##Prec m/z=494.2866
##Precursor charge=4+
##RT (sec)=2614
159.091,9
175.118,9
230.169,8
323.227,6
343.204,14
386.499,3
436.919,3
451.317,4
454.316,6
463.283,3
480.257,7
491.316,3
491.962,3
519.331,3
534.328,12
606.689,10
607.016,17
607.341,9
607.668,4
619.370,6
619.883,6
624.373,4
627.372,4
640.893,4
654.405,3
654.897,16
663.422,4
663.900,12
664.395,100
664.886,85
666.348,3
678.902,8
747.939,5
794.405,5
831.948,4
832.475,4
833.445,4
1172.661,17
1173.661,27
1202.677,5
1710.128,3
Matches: {"(tmtpro)-K(tmtpro)VAC(cam)IGAWHPAR": "99%"}
Modifications: a TMTpro tag on the N-terminus, a TMTpro tag on K1 and carbamidomethylation on C4; Chemical formula: C77[13C]14H146N22[15N]4O20S; Precursor error: -5.3 ppm; Explained intensity: 17%; Bonds covered: 7 of 11; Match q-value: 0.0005; Precursor neutral mass: 1973.117 Da; Residues the ladder does not order: K1-A3, G6-A7, P10-A11
Interpreted peaks: y1 +R = 175.118; y3 +PA = 343.204; y5 +WH = 666.348; y7 +GA = 794.405; b3++ +(tmtpro)-K(tmtpro)VA = 454.316; b4++ +C(cam) = 534.328; b7++ +IGA = 654.897; b8++ +W = 747.939; imm W = 159.091

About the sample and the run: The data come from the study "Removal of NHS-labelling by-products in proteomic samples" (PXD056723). Organisms in this study: Homo sapiens and Bos taurus. Recorded for this sample: strain: Expi293; material: cell line tryptic peptides; treatment: Tris quench. Proteins were cut into peptides with trypsin. Instrument = Orbitrap Ascend; fragmentation = HCD.